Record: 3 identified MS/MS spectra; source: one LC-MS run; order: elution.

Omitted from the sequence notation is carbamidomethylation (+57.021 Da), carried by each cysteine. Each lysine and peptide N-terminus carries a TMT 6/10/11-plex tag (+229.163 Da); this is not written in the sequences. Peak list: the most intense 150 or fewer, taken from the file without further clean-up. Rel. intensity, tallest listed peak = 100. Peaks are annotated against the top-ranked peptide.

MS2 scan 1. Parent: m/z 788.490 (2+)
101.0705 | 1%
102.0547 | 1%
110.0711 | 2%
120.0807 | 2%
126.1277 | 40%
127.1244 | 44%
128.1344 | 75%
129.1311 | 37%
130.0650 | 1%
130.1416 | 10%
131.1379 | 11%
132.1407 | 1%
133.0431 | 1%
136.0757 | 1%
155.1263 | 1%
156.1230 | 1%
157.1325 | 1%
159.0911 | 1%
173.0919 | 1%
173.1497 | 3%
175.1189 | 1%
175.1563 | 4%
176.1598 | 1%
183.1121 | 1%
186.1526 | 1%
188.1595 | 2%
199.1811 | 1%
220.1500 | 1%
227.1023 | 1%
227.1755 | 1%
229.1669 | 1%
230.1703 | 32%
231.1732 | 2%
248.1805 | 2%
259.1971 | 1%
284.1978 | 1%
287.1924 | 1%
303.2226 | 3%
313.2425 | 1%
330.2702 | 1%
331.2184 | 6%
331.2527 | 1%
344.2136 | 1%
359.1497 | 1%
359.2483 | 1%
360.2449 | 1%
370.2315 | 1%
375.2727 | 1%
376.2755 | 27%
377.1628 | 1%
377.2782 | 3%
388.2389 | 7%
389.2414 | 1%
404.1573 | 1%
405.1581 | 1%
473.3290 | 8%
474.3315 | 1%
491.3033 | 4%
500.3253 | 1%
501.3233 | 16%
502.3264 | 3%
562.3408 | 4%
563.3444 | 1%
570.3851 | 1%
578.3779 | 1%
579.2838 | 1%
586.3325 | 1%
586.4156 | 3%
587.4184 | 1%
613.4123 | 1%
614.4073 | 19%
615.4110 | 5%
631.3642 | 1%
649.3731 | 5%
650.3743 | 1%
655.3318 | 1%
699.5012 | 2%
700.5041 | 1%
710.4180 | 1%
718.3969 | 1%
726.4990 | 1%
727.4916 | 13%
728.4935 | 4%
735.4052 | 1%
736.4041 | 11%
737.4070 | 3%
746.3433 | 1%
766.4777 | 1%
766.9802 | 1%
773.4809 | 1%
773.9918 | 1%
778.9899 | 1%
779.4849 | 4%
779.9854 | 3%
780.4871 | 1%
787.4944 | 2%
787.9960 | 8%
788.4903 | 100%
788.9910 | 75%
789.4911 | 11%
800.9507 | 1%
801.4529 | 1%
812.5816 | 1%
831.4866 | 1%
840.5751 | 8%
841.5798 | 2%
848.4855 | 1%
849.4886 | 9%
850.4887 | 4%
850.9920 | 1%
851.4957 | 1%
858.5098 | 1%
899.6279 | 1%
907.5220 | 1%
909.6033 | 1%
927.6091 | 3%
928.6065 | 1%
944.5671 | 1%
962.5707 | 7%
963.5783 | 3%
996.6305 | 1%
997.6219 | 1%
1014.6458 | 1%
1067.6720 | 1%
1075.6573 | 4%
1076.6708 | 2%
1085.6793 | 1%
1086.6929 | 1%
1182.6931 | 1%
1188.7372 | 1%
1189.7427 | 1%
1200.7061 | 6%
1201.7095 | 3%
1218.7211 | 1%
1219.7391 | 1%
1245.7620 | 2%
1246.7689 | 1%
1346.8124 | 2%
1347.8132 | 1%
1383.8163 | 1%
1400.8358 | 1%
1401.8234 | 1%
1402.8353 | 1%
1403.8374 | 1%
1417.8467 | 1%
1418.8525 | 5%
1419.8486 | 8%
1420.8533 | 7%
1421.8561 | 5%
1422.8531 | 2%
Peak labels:
m/z 376.2755: y1 +K
m/z 491.3033: y2 +D
m/z 562.3408: y3 +A
m/z 649.3731: y4 +S
m/z 736.4041: y5 +S
m/z 849.4886: y6 +L
m/z 962.5707: y7 +L
m/z 1075.6573: y8 +L
m/z 1188.7372: y9 +L
m/z 1245.7620: y10 +G
m/z 331.2184: b1 +T
m/z 388.2389: b2 +G
m/z 501.3233: b3 +L
m/z 614.4073: b4 +L
m/z 727.4916: b5 +L
m/z 840.5751: b6 +L
m/z 927.6091: b7 +S
m/z 1014.6458: b8 +S
m/z 1085.6793: b9 +A
m/z 1200.7061: b10 +D
m/z 359.2483: y1-NH3
m/z 631.3642: y4-H2O
m/z 718.3969: y5-H2O
m/z 944.5671: y7-H2O
m/z 370.2315: b2-H2O
m/z 909.6033: b7-H2O
m/z 996.6305: b8-H2O
m/z 1067.6720: b9-H2O
m/z 1182.6931: b10-H2O
m/z 303.2226: a1
m/z 360.2449: a2
m/z 473.3290: a3
m/z 586.4156: a4
m/z 699.5012: a5
m/z 812.5816: a6
m/z 779.4849: parent-H2O²⁺
m/z 788.4903: parent²⁺
m/z 199.1811: int LL-CO
m/z 227.1755: int LL
m/z 284.1978: int GLL
m/z 230.1703: intact tag
m/z 126.1277: reporter
m/z 127.1244: reporter
m/z 128.1344: reporter
m/z 129.1311: reporter
m/z 130.1416: reporter
m/z 131.1379: reporter
m/z 132.1407: reporter isotope
m/z 231.1732: intact tag isotope
m/z 377.2782: y1 isotope
m/z 389.2414: b2 isotope
m/z 474.3315: a3 isotope
m/z 502.3264: b3 isotope
m/z 563.3444: y3 isotope
m/z 587.4184: a4 isotope
m/z 615.4110: b4 isotope
m/z 650.3743: y4 isotope
m/z 700.5041: a5 isotope
m/z 728.4935: b5 isotope
m/z 737.4070: y5 isotope
m/z 779.9854: parent-H2O²⁺ isotope
m/z 780.4871: parent-H2O²⁺ 2nd isotope
m/z 788.9910: parent²⁺ isotope
m/z 789.4911: parent²⁺ 2nd isotope
m/z 841.5798: b6 isotope
m/z 850.4887: y6 isotope
m/z 851.4957: y6 2nd isotope
m/z 928.6065: b7 isotope
m/z 963.5783: y7 isotope
m/z 1189.7427: y9 isotope
m/z 1201.7095: b10 isotope
m/z 1246.7689: y10 isotope
Call: TGLLLLSSADK (0.99)
Chemical formula: C65[13C]8H128N14[15N]2O21; Monoisotopic mass: 1574.9649 Da; Share of listed intensity explained: 87%; Cleavages seen: 10 of 10; Precursor neutral mass: 1574.965 Da; Order not shown by the fragments: none

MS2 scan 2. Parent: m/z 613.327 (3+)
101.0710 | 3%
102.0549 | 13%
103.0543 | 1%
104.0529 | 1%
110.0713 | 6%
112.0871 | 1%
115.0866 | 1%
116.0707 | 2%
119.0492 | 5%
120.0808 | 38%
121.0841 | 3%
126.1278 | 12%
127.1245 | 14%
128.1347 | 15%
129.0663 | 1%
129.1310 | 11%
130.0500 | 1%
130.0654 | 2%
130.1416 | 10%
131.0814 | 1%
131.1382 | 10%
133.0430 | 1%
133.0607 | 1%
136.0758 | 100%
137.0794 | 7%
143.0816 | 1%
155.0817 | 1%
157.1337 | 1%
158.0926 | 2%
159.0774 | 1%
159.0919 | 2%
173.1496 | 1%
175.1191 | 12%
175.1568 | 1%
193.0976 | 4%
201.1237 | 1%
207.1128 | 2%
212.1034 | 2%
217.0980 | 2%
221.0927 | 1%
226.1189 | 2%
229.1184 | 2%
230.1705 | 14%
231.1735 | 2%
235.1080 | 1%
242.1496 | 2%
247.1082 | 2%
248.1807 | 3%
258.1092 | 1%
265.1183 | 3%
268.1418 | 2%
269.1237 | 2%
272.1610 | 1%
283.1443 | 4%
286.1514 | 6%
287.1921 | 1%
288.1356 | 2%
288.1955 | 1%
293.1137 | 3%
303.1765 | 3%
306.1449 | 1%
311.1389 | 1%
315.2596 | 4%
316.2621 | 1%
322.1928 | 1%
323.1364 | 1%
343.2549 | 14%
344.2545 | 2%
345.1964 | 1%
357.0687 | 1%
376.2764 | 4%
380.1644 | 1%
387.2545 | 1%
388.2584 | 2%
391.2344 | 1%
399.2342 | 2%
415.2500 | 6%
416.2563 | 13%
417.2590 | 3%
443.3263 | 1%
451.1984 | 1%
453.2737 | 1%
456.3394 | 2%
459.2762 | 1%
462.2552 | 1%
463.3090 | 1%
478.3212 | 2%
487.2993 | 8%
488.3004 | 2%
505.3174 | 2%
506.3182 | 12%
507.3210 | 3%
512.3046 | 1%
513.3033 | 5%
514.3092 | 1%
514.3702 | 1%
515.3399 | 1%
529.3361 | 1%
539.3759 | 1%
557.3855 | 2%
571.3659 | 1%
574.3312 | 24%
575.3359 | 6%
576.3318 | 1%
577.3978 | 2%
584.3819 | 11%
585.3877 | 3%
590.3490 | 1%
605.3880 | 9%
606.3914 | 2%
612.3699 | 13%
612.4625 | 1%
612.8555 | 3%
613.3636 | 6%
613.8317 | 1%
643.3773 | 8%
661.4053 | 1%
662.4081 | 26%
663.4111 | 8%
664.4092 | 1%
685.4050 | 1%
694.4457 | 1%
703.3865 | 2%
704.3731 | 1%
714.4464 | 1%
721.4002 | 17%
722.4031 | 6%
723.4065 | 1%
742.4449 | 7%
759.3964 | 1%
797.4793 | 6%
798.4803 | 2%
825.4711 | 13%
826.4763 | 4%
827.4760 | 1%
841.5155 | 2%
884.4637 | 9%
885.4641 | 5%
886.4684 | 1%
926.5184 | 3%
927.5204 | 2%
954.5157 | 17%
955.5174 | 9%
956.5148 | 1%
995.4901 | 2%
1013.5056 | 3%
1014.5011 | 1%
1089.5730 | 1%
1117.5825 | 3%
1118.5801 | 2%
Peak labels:
m/z 175.1191: y1 +R
m/z 303.1765: y2 +Q
m/z 487.2993: y4 +AI
m/z 574.3312: y5 +S
m/z 721.4002: y6 +F
m/z 884.4637: y7 +Y
m/z 1013.5056: y8 +E
m/z 343.2549: b1 +L
m/z 506.3182: b2 +Y
m/z 605.3880: b3 +V
m/z 662.4081: b4 +G
m/z 825.4711: b5 +Y
m/z 954.5157: b6 +E
m/z 1117.5825: b7 +Y
m/z 158.0926: y1-NH3
m/z 286.1514: y2-NH3
m/z 399.2342: y3-NH3
m/z 703.3865: y6-H2O
m/z 704.3731: y6-NH3
m/z 995.4901: y8-H2O
m/z 315.2596: a1
m/z 478.3212: a2
m/z 577.3978: a3
m/z 797.4793: a5
m/z 926.5184: a6
m/z 131.0814: int SA-CO
m/z 159.0774: int SA
m/z 193.0976: int GY-CO
m/z 207.1128: int FS-CO
m/z 217.0980: int FS-H2O
m/z 221.0927: int GY
m/z 235.1080: int FS
m/z 242.1496: int IQ
m/z 265.1183: int YE-CO
m/z 272.1610: int SAI
m/z 283.1443: int YF-CO
m/z 288.1356: int FSA-H2O
m/z 293.1137: int YE
m/z 306.1449: int FSA
m/z 311.1389: int YF
m/z 101.0710: Imm-Q
m/z 102.0549: Imm-E
m/z 112.0871: Imm-R-NH3
m/z 120.0808: Imm-F
m/z 136.0758: Imm-Y
m/z 230.1705: intact tag
m/z 126.1278: reporter
m/z 127.1245: reporter
m/z 128.1347: reporter
m/z 129.1310: reporter
m/z 130.1416: reporter
m/z 131.1382: reporter
m/z 121.0841: Imm-F isotope
m/z 137.0794: Imm-Y isotope
m/z 231.1735: intact tag isotope
m/z 316.2621: a1 isotope
m/z 344.2545: b1 isotope
m/z 488.3004: y4 isotope
m/z 507.3210: b2 isotope
m/z 575.3359: y5 isotope
m/z 606.3914: b3 isotope
m/z 663.4111: b4 isotope
m/z 664.4092: b4 2nd isotope
m/z 722.4031: y6 isotope
m/z 723.4065: y6 2nd isotope
m/z 798.4803: a5 isotope
m/z 826.4763: b5 isotope
m/z 827.4760: b5 2nd isotope
m/z 885.4641: y7 isotope
m/z 886.4684: y7 2nd isotope
m/z 927.5204: a6 isotope
m/z 955.5174: b6 isotope
m/z 956.5148: b6 2nd isotope
m/z 1014.5011: y8 isotope
m/z 1118.5801: b7 isotope
Call: LYVGYEYFSAIQR (0.99)
Chemical formula: C85[13C]4H129N18[15N]O23; Monoisotopic mass: 1836.9613 Da; Share of listed intensity explained: 76%; Cleavages seen: 11 of 12; Precursor neutral mass: 1836.959 Da; Order not shown by the fragments: A10-I11

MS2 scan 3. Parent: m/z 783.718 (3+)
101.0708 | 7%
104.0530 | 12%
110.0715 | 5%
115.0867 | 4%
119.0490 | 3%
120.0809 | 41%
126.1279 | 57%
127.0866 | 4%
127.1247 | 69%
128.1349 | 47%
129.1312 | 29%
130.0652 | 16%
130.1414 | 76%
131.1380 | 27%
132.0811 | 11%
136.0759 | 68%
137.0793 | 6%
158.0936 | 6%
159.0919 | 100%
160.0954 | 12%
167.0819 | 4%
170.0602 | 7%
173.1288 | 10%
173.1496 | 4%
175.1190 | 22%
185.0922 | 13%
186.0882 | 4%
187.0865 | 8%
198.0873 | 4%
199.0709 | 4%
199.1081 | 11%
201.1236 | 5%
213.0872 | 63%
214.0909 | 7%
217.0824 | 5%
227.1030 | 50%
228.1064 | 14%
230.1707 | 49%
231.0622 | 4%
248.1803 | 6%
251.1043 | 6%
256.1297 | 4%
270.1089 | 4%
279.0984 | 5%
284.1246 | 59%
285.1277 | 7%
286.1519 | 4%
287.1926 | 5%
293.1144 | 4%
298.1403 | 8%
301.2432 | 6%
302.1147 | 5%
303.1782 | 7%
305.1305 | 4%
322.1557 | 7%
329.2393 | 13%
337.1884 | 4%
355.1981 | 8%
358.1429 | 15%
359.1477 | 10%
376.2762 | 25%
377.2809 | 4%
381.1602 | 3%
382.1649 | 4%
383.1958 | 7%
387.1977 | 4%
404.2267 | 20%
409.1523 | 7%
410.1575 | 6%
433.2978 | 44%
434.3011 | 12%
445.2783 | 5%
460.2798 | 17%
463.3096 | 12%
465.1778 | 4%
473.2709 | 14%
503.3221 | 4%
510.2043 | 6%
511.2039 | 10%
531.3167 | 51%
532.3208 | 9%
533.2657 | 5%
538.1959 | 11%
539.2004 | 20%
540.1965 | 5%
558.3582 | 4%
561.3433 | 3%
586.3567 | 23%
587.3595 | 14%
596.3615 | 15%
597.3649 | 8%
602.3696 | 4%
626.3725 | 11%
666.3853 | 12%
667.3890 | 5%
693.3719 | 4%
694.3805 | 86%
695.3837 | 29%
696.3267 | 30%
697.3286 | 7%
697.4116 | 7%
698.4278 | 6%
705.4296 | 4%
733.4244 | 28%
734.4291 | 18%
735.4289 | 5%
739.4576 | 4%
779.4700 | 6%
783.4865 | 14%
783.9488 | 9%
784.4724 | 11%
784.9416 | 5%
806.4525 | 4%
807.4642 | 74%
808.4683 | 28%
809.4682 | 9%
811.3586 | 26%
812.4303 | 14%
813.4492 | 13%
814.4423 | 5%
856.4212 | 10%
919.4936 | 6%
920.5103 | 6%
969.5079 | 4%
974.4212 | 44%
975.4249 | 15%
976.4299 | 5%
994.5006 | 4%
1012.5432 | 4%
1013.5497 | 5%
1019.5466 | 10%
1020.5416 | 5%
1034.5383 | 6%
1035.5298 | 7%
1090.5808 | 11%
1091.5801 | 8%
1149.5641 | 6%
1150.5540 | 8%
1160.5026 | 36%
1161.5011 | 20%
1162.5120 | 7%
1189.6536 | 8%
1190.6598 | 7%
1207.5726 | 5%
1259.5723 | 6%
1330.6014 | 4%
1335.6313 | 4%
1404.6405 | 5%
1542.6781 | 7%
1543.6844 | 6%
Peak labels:
m/z 175.1190: y1 +R
m/z 303.1782: y3 +GA
m/z 404.2267: y4 +T
m/z 533.2657: y5 +E
m/z 696.3267: y6 +Y
m/z 811.3586: y7 +D
m/z 974.4212: y8 +Y
m/z 1160.5026: y9 +W
m/z 1259.5723: y10 +V
m/z 1330.6014: y11 +A
m/z 1542.6781: y13 +PD
m/z 329.2393: b1 +V
m/z 460.2798: b2 +M
m/z 531.3167: b3 +A
m/z 694.3805: b4 +Y
m/z 807.4642: b5 +I
m/z 1019.5466: b7 +PD
m/z 1090.5808: b8 +A
m/z 1189.6536: b9 +V
m/z 158.0936: y1-NH3
m/z 286.1519: y3-NH3
m/z 387.1977: y4-NH3
m/z 301.2432: a1
m/z 503.3221: a3
m/z 666.3853: a4
m/z 779.4700: a5
m/z 185.0922: int PD-CO
m/z 213.0872: int PD
m/z 251.1043: int YD-CO
m/z 279.0984: int YD
m/z 284.1246: int PDA
m/z 293.1144: int YE
m/z 383.1958: int PDAV
m/z 465.1778: int WYD
m/z 104.0530: Imm-M
m/z 136.0759: Imm-Y
m/z 159.0919: Imm-W
m/z 230.1707: intact tag
m/z 126.1279: reporter
m/z 127.1247: reporter
m/z 128.1349: reporter
m/z 129.1312: reporter
m/z 130.1414: reporter
m/z 131.1380: reporter
m/z 137.0793: Imm-Y isotope
m/z 160.0954: Imm-W isotope
m/z 214.0909: int PD isotope
m/z 285.1277: int PDA isotope
m/z 532.3208: b3 isotope
m/z 667.3890: a4 isotope
m/z 695.3837: b4 isotope
m/z 697.3286: y6 isotope
m/z 808.4683: b5 isotope
m/z 809.4682: b5 2nd isotope
m/z 975.4249: y8 isotope
m/z 976.4299: y8 2nd isotope
m/z 1020.5416: b7 isotope
m/z 1091.5801: b8 isotope
m/z 1161.5011: y9 isotope
m/z 1162.5120: y9 2nd isotope
m/z 1190.6598: b9 isotope
m/z 1543.6844: y13 isotope
Call: VMAYIPDAVWYDYETGAR (0.99)
Chemical formula: C106[13C]4H158N23[15N]O31S; Monoisotopic mass: 2348.1350 Da; Share of listed intensity explained: 64%; Cleavages seen: 15 of 17; Precursor neutral mass: 2348.132 Da; Order not shown by the fragments: P6-D7, G16-A17

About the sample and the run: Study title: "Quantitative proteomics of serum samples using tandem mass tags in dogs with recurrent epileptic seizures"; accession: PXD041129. The sample was obtained from Canis lupus. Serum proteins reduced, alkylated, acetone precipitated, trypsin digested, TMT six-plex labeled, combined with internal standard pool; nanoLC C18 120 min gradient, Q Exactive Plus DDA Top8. Proteins were digested with trypsin.